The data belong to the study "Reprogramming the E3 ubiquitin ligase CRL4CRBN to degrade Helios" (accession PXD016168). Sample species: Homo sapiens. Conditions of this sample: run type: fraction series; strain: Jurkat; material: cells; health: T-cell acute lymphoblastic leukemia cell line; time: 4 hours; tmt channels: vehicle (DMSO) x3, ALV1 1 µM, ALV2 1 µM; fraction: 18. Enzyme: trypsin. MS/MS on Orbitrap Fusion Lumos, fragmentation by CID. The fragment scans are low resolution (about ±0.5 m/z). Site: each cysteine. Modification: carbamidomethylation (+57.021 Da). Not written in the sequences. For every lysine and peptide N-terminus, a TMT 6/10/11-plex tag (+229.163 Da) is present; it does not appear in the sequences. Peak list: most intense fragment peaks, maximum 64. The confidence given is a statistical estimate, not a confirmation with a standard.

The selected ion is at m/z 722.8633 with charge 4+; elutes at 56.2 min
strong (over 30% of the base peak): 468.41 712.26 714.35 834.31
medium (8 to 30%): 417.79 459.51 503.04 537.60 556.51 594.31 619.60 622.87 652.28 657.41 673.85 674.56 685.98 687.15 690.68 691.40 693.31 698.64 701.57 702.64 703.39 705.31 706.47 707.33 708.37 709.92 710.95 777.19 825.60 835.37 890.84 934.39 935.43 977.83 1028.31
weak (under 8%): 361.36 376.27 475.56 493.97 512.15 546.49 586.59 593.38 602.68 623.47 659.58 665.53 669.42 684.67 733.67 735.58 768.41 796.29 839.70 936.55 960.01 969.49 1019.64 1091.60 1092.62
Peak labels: 376.27 y1, 619.60 y8^2, 712.26 y10^2, 777.19 y11^2, 556.51 y12^3, 890.84 y13^2, 594.31 y13^3, 977.83 y15^2, 652.28 y15^3, 1028.31 y16^2, 685.98 y16^3, 593.38 b3, 468.41 b6^2, 1091.60 b8-H2O, 693.31 a4, 703.39 b4-H2O or y10-H2O^2, 834.31 b5 or y12^2, 934.39 y14^2 or b15^2, 1092.62 b8-H2O+i
Peptide candidates: {"SM[Oxidation]EQLTSSLNEGENTHMIHQK": "very strong"}
Modified residues: oxidation on M2; Molecular formula: C114[13C]8H200N32[15N]2O42S2; Theoretical neutral mass: 2887.4210 Da; Mass error: +1.1 ppm; Explained intensity: 47%; Bond coverage: 9 of 20; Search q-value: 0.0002; Protein: Elongation factor-like GTPase 1 (EFL1, Q7Z2Z2); Organism: Homo sapiens